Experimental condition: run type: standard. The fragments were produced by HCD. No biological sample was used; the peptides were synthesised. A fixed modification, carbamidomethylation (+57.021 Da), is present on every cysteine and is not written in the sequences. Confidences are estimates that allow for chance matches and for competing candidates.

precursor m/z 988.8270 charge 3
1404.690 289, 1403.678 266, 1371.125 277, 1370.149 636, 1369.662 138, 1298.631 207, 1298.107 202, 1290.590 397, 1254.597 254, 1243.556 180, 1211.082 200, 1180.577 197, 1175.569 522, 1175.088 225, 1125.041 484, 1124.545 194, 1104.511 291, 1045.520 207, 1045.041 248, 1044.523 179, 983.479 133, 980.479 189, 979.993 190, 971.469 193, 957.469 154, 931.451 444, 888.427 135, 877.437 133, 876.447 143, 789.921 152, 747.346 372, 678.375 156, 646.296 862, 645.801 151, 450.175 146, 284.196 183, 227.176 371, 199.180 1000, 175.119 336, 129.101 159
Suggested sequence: LIGSSSATCIISGNTVIWDNKTPVCDR
Probability correct: 99%
Modified residues: only the fixed ones | Molecular formula: C125H206N36O43S2 | Monoisotopic mass: 2963.4481 Da | Precursor error: +3.7 ppm | Matched intensity: 58% | Bond coverage: 13 of 26 | Measured neutral mass: 2963.459 Da
Peak labels:
a(2): 199.180
y(5): 646.296
y(19)^2+i: 1125.041
y(16)^2: 931.451
y(10): 1290.590
y(6): 747.346
b(2): 227.176
y(1): 175.119
y(9): 1104.511
y(11)+i: 1404.690
y(11): 1403.678
y(20)^2: 1175.088
y(19)^2: 1124.545
y(8)-18: 971.469
b(3): 284.196
y(18)^2: 1044.523
y(10)^2: 645.801
y(3): 450.175
y(25)^2: 1369.662